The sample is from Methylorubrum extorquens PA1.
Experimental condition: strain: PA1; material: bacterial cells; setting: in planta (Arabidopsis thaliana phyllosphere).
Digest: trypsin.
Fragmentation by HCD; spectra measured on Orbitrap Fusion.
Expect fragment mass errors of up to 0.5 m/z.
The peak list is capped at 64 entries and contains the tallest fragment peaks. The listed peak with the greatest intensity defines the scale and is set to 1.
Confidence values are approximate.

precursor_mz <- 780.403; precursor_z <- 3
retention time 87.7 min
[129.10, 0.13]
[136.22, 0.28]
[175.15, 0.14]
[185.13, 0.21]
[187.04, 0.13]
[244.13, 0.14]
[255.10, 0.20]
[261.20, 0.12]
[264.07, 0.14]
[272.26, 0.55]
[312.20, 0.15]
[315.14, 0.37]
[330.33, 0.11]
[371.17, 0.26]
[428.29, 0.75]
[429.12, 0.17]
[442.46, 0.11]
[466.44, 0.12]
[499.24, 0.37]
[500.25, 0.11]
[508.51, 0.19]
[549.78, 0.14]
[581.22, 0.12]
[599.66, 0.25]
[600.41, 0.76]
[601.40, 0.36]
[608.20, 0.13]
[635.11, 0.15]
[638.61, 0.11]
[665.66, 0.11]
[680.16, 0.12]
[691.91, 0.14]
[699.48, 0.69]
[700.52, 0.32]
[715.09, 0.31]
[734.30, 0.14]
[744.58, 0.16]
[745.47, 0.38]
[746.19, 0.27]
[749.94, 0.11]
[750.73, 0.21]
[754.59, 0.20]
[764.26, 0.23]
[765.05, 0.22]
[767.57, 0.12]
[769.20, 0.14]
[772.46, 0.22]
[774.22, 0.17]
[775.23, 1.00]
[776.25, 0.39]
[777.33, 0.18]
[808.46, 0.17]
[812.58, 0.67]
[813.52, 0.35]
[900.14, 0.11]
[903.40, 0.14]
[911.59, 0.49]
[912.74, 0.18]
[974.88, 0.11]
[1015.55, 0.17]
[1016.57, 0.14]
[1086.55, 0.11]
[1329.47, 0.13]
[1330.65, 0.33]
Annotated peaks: y1 = 175.15 | y2 = 272.26 | y3 = 371.17 | y4 = 428.29 | y5 = 499.24 | y6 = 600.41 | y7 = 699.48 | y8 = 812.58 | y9 = 911.59 | b6 = 581.22 | b10 = 1015.55 | b11 = 1086.55 | b14 = 1329.47 | b14^2 = 665.66 | b15^2 = 715.09 | b16^2 = 764.26 | immonium Y = 136.22 | y4+i = 429.12 | y5+i = 500.25 | y6+i = 601.40 | y7+i = 700.52 | y8+i = 813.52 | y9+i = 912.74
Putative peptide: YSGASDYSAIAGADVVIVTAGVPR [secure]
Chemical formula: C103H163N27O35; Matched intensity: 49%; Bonds covered: 13 of 23; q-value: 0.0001; From protein: Malate dehydrogenase (mdh, A9W386); Location: 60-83; Protein's organism: Methylorubrum extorquens; Observed mass: 2338.187 Da